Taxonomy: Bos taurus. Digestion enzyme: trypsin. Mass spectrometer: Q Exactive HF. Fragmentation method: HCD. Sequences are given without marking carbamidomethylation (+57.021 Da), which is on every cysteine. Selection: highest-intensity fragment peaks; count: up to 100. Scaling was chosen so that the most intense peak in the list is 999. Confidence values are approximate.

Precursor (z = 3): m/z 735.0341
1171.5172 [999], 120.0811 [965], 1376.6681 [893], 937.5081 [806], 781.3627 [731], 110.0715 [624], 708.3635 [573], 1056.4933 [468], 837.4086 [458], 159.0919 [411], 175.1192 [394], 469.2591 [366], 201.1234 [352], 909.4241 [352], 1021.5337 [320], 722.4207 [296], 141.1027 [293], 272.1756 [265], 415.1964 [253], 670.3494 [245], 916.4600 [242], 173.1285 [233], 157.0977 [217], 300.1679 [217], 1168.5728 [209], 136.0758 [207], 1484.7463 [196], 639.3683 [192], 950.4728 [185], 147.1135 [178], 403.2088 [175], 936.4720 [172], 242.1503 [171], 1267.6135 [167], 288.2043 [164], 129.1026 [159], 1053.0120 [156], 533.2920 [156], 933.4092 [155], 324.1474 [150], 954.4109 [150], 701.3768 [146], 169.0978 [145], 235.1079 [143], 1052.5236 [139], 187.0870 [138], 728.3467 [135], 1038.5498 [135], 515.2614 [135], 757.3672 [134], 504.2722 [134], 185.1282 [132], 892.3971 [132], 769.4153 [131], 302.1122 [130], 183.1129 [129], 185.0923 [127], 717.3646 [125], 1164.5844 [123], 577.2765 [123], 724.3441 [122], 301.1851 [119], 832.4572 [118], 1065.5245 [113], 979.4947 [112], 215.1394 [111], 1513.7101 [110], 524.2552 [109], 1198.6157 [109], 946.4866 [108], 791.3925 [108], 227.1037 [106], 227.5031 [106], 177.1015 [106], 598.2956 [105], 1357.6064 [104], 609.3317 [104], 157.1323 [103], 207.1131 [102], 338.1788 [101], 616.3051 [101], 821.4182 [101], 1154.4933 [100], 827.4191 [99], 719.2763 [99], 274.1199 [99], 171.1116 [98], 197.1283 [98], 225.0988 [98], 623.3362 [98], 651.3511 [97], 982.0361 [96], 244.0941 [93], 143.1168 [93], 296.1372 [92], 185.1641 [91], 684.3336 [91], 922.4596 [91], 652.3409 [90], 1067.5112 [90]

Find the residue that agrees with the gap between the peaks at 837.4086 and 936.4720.
A difference of 99.0634 is observed; it matches valine (V), residue mass 99.0684.

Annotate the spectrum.
175.1192: y1 +R
288.2043: y2 +L
651.3511: y5 +FSE
708.3635: y6 +G
837.4086: y7 +E
936.4720: y8 +V
1065.5245: y9 +E
1164.5844: y10 +V
1376.6681: y12 +PD
1513.7101: y13 +H
757.3672: y13(2+)
950.4728: y16(2+) +SIW
1052.5236: y18(2+) +GF
157.0977: b2 +VG
504.2722: b5 +FSI
827.4191: b7 +WH
1267.6135: b11
524.2552: y9-H2O(2+)
129.1026: a2
110.0715: imm H
120.0811: imm F
159.0919: imm W

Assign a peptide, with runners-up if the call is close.
1. VGFSIWHPDVEVEGFSELR [0.99]
Likely also present: LWDFQGFECIR (2+), giving b2 300.1679, b3 415.1964, y4 577.2765, y5 724.3441, y6 781.3627, y7 909.4241, y8 1056.4933, y9 1171.5172, y10 1357.6064